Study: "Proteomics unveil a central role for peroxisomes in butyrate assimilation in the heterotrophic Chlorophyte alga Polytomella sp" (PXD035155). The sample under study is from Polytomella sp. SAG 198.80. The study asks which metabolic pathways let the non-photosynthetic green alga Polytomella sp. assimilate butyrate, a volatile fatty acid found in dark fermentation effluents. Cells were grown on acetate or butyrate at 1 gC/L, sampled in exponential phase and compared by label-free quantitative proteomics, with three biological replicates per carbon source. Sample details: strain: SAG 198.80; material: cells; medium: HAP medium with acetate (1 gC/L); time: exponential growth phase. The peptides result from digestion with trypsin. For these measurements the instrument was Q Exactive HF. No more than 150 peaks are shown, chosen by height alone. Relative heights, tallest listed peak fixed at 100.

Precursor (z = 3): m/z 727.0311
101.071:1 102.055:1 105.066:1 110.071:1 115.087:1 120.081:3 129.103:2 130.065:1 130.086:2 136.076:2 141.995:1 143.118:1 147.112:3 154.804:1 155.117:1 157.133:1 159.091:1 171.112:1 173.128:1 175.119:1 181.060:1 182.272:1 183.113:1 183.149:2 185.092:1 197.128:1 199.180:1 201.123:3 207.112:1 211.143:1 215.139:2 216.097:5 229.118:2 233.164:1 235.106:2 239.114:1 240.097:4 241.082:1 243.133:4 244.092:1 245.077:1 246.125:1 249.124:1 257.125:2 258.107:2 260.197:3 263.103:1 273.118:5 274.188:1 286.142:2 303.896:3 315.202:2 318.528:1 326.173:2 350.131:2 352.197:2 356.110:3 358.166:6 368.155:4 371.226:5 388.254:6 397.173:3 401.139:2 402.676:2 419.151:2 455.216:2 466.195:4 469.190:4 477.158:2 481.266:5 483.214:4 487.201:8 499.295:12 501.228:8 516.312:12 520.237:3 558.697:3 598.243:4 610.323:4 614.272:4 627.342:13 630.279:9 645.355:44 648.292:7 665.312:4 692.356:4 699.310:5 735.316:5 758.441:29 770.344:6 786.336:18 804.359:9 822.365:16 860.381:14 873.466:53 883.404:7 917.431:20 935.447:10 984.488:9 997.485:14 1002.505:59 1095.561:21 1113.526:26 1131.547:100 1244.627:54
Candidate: SQGLDFSSILEEDIEQQLK (99%)
PTMs: none
Theoretical neutral mass: 2178.0692 Da
Precursor mass error: +1.0 ppm
Explained intensity: 69%
Bonds covered: 15 of 18
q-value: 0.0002
From protein: Nop domain-containing protein (PPAR00522_LOCUS10683, A0A7S0YG14)
Residues: 214-232
Observed mass: 2178.071 Da
Order not shown by the fragments: S1-Q2, L4-D5
Ions assigned: [(101.071, "Q immonium"), (102.055, "E immonium"), (120.081, "F immonium"), (129.103, "y1-H2O"), (130.086, "y1-NH3"), (143.118, "internal GL-CO"), (147.112, "y1"), (171.112, "internal GL"), (173.128, "internal SI-CO"), (183.113, "internal SI-H2O"), (201.123, "internal SI"), (207.112, "internal FS-CO"), (215.139, "internal LE-CO"), (216.097, "b2"), (229.118, "internal LD"), (235.106, "internal FS"), (240.097, "internal EQ-H2O"), (243.133, "internal LE"), (245.077, "internal ED"), (257.125, "internal QQ"), (258.107, "internal EQ"), (260.197, "y2"), (263.103, "internal DF"), (273.118, "b3"), (350.131, "internal DFS"), (371.226, "y3-NH3"), (388.254, "y3"), (483.214, "b5-H2O"), (487.201, "internal LEED"), (501.228, "b5"), (516.312, "y4"), (627.342, "y5-H2O"), (630.279, "b6-H2O"), (645.355, "y5"), (648.292, "b6"), (758.441, "y6"), (822.365, "b8"), (873.466, "y7"), (917.431, "b9-H2O"), (935.447, "b9"), (984.488, "y8-H2O"), (1002.505, "y8"), (1131.547, "y9"), (1244.627, "y10")]